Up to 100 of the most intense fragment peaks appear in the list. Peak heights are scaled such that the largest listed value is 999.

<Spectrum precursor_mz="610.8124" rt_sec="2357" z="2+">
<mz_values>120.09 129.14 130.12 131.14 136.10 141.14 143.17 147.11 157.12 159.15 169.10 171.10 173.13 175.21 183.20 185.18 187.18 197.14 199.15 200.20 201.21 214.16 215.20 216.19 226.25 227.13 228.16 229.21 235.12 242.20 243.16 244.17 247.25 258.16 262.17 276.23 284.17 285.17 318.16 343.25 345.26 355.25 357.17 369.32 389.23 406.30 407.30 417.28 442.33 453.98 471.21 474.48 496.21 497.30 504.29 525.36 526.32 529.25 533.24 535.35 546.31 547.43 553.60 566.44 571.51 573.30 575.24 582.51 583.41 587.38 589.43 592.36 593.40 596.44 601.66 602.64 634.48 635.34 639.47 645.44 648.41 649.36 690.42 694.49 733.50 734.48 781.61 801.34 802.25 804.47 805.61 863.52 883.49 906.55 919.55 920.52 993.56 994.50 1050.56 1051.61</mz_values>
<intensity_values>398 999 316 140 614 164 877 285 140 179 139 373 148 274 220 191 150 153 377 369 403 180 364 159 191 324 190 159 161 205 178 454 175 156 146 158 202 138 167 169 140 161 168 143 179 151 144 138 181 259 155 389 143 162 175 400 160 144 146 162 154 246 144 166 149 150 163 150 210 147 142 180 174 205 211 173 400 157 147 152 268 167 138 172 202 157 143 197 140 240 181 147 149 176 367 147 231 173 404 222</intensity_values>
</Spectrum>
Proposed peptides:
  AVMDAVVEATSK (confidence 0.99)
Molecular formula: C51H89N13O19S
Precursor error: -1.3 ppm
Intensity explained: 26%
Bond coverage: 8 of 11
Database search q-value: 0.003
From protein: Phosphoglycerate kinase (A0A913XBW2)
Species: Exaiptasia diaphana
Neutral mass: 1219.610 Da
Peak assignments: y1 147.11, y4 406.30, y5 535.35, y6 634.48, y7 733.50, y8 804.47, y9 919.55, y10 1050.56, b2 171.10, b4 417.28, b6 587.38, y1-H2O 129.14, b3-H2O 284.17, a2 143.17, y3-NH3 or y6^2 318.16, a4 or y4-NH3 389.23, y6 M+1 635.34, y9 M+1 920.52, y10 M+1 1051.61

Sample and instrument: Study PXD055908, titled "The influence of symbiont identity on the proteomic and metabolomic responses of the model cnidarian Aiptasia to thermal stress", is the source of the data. Sample species: Exaiptasia diaphana. Experimental condition: material: host tissue fraction (symbionts removed). Enzyme used for proteolysis: trypsin. The spectra come from Orbitrap Fusion Lumos, and fragmentation was by HCD. The fragment scans are low resolution (about ±0.5 m/z).